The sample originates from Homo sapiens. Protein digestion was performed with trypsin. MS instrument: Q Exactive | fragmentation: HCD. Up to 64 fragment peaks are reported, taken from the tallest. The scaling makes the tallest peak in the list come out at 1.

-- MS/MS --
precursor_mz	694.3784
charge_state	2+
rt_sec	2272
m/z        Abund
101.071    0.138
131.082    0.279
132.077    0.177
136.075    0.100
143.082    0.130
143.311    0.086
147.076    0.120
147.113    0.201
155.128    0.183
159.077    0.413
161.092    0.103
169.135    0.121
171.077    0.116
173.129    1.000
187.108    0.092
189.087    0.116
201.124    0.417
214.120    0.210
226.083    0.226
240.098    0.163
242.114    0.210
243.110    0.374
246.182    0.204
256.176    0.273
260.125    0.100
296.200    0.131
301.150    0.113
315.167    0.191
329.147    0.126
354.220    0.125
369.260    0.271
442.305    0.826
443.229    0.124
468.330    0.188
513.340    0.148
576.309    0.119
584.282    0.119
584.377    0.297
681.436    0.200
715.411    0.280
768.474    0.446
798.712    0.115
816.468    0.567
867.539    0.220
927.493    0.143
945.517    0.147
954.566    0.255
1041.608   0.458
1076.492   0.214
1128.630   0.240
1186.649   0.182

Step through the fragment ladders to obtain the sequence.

With a charge of 2+, the precursor at m/z 694.3784 amounts to 1386.742 Da as a neutral molecule.

The y-ion series, read from the C-terminus, with a start of 19.018 (water plus a proton):
y1 155.128: +136.110 = K(+8.01)
y2 256.176: +101.048 = T
y3 369.260: +113.084 = L/I
y4 468.330: +99.070 = V
y6 681.436: +213.106 = maybe G + R, or N + V; order not shown
y7 768.474: +87.038 = S
y8 867.539: +99.065 = V
y9 954.566: +87.027 = S
y10 1041.608: +87.042 = S
y11 1128.630: +87.022 = S
The whole peptide (MH+) lies 259.12 above the last y ion, matching maybe C + R, or K + M; order not shown

The b series goes from the N-terminus, and its starting value is a proton (1.007):
b2 159.077: +158.070 = maybe A + S, or G + T; order not shown
b3 260.125: +101.048 = T

These steps get as far as [158.070 Da]TSSSVS[213.106 Da]VLTK(+8.01), leaving the gaps open. Any L could be I.

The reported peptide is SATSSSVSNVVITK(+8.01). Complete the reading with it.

SA accounts for the 158.070 gap (calc. 158.069).
NV accounts for the 213.106 gap (calc. 213.111).
The peptide's calculated mass is 1386.745 Da.

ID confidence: 0.99
Explained peaks: y10 (1041.608) | y7 (768.474) | b2 (159.077) | a2 (131.082) | y2 (256.176) | y3 (369.260) | y9 (954.566) | y11 (1128.630) | y8 (867.539) | b3-18 (242.114) | y6 (681.436) | y4 (468.330) | y1 (155.128) | b4-18 (329.147) | internal VSN (301.150) | b3 (260.125)